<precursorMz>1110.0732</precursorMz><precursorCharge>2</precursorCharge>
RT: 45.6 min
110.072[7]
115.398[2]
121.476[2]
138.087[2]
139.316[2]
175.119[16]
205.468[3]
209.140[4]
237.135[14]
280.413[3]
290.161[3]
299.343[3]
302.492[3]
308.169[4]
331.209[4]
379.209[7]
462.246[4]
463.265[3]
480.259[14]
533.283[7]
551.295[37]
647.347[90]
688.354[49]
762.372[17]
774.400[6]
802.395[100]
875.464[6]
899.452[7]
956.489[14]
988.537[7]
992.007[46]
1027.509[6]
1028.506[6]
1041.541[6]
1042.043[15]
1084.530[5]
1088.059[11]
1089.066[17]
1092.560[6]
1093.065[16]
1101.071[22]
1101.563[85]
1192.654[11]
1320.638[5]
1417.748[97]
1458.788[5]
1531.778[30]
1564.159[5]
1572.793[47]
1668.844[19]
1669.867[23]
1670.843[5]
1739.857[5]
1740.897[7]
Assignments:
b8 802.395
y13 1417.748
y6 647.347
prec-NH3++ 1101.563
b7 688.354
b15 1572.793
y19++ 992.007
b6 551.295
y14 1531.778
prec-H2O++ 1101.071
y15 1668.844
y7 762.372
y1 175.119
y18++ 956.489
b5 480.259
b2 237.135
b4 379.209
y9 988.537
H immonium 110.072
b6-H2O 533.283
b9 899.452
a8 774.400
y20++ 1041.541
b10 isotope 1028.506
y8 875.464
b10 1027.509
b11 1084.530
y3 331.209
b3 308.169
a2 209.140
b5-H2O 462.246
b3-H2O 290.161
Call: HVAATAHNPQGFLIDTSQGVR
Certainty: 99%
Modifications: none; Elemental formula: C96H151N31O30; Matched intensity: 84%; Backbone bonds with an ion: 17 of 20; Source protein: Transmembrane emp24 domain-containing protein 6 (TMED6, Q8WW62); Protein positions: 83-103

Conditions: Sample origin: Homo sapiens. For digestion, trypsin was used. Fragmentation method: HCD.